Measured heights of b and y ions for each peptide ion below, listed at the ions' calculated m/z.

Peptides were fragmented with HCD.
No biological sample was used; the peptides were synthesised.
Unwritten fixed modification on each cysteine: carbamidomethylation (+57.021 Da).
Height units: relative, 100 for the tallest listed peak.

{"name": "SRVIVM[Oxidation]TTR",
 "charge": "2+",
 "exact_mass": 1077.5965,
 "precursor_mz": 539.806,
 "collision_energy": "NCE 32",
 "peaks": [[175.119, 100, "y1"], [244.140, 42, "b2"], [276.167, 21, "y2"], [343.209, 12, "b3"], [351.702, 5, "b6++"], [377.214, 16, "y3"], [456.293, 21, "b4"], [524.250, 13, "y4"], [555.361, 51, "b5"], [623.318, 34, "y5"], [702.397, 19, "b6"], [736.402, 47, "y6"], [803.444, 9, "b7"], [835.471, 45, "y7"], [904.492, 17, "b8"]]}

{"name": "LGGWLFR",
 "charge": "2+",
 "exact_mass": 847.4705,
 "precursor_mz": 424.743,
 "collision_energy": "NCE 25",
 "peaks": [[171.113, 18, "b2"], [175.119, 4, "y1"], [228.134, 5, "b3"], [311.179, 1, "y4++"], [322.187, 10, "y2"], [414.214, 4, "b4"], [435.271, 25, "y3"], [621.351, 9, "y4"], [678.372, 45, "y5"], [735.394, 100, "y6"]]}

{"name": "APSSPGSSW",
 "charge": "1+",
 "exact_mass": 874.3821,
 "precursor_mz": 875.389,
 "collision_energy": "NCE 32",
 "peaks": [[169.097, 6, "b2"], [205.097, 7, "y1"], [256.129, 3, "b3"], [292.129, 5, "y2"], [343.161, 7, "b4"], [379.161, 3, "y3"], [436.183, 2, "y4"], [440.214, 1, "b5"], [533.235, 100, "y5"], [584.267, 5, "b7"], [620.267, 14, "y6"], [671.299, 5, "b8"], [804.352, 8, "y8"]]}

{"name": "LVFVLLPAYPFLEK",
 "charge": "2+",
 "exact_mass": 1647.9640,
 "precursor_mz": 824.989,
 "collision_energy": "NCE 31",
 "peaks": [[147.113, 7, "y1"], [213.160, 26, "b2"], [276.155, 2, "y2"], [360.228, 58, "b3"], [389.239, 5, "y3"], [459.297, 31, "b4"], [482.761, 4, "y8++"], [536.308, 3, "y4"], [539.303, 2, "y9++"], [572.381, 19, "b5"], [633.361, 50, "y5"], [685.465, 3, "b6"], [768.447, 2, "y13++"], [796.424, 12, "y6"], [867.461, 5, "y7"], [964.514, 100, "y8"], [1077.598, 25, "y9"], [1190.682, 15, "y10"], [1289.750, 6, "y11"], [1436.819, 3, "y12"]]}

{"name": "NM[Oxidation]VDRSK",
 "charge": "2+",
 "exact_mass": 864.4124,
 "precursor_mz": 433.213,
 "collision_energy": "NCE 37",
 "peaks": [[147.113, 7, "y1"], [234.145, 6, "y2"], [262.086, 29, "b2"], [302.674, 4, "y5++"], [360.161, 2, "b6++"], [376.192, 10, "y6++"], [390.246, 34, "y3"], [505.273, 69, "y4"], [604.341, 100, "y5"], [751.377, 5, "y6"]]}

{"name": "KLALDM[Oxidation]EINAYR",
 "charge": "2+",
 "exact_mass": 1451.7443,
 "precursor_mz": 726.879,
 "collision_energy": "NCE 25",
 "peaks": [[175.119, 34, "y1"], [242.186, 49, "b2"], [313.223, 37, "b3"], [338.182, 20, "y2"], [409.219, 14, "y3"], [426.307, 41, "b4"], [514.229, 7, "y8++"], [523.262, 41, "y4"], [541.334, 77, "b5"], [570.771, 10, "y9++"], [606.290, 28, "y10++"], [636.346, 34, "y5"], [662.832, 49, "y11++"], [688.370, 7, "b6"], [765.389, 27, "y6"], [817.412, 10, "b7"], [912.424, 83, "y7"], [930.496, 10, "b8"], [1027.451, 85, "y8"], [1044.539, 17, "b9"], [1140.535, 46, "y9"], [1211.573, 100, "y10"], [1278.640, 13, "b11"], [1324.657, 30, "y11"]]}

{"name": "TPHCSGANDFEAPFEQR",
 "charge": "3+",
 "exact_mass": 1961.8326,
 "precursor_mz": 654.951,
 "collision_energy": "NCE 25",
 "peaks": [[175.119, 3, "y1"], [303.178, 4, "y2"], [338.674, 45, "y5++"], [374.193, 17, "y6++"], [413.169, 3, "b8++"], [432.220, 4, "y3"], [470.683, 28, "b9++"], [496.197, 1, "b4"], [512.248, 2, "y8++"], [544.217, 14, "b10++"], [579.289, 8, "y4"], [583.229, 1, "b5"], [608.738, 25, "b11++"], [644.257, 12, "b12++"], [676.341, 100, "y5"], [711.288, 5, "b7"], [747.378, 41, "y6"], [825.331, 3, "b8"], [876.421, 27, "y7"], [940.358, 22, "b9"], [1023.489, 5, "y8"], [1087.426, 6, "b10"], [1216.469, 6, "b11"], [1287.506, 8, "b12"]]}

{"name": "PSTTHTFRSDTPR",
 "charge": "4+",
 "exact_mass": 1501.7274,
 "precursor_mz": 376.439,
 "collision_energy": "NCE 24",
 "peaks": [[175.119, 11, "y1"], [185.092, 8, "b2"], [262.627, 9, "b5++"], [272.172, 7, "y2"], [313.151, 4, "b6++"], [366.193, 4, "y6++"], [372.856, 22, "y9+++"], [373.219, 21, "y3"], [377.512, 9, "b10+++"], [387.187, 3, "b4"], [406.539, 19, "y10+++"], [439.728, 26, "y7++"], [440.221, 22, "y11+++"], [469.232, 100, "y12+++"], [490.251, 89, "y8++"], [558.781, 29, "y9++"], [575.278, 5, "y5"], [609.305, 39, "y10++"], [659.829, 3, "y11++"]]}

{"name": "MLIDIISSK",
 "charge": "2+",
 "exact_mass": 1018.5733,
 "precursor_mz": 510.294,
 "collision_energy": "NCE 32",
 "peaks": [[147.113, 3, "y1"], [234.145, 8, "y2"], [245.132, 50, "b2"], [321.177, 32, "y3"], [358.216, 2, "b3"], [388.232, 2, "y7++"], [434.261, 18, "y4"], [473.243, 4, "b4"], [547.345, 20, "y5"], [662.372, 52, "y6"], [775.456, 100, "y7"], [888.540, 27, "y8"]]}

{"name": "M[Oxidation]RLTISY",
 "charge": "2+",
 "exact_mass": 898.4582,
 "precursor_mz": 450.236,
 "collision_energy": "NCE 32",
 "peaks": [[182.081, 100, "y1"], [259.641, 2, "b4++"], [269.113, 55, "y2"], [304.144, 4, "b2"], [359.699, 4, "b6++"], [417.228, 5, "b3"], [518.276, 45, "b4"], [631.360, 41, "b5"], [718.392, 23, "b6"]]}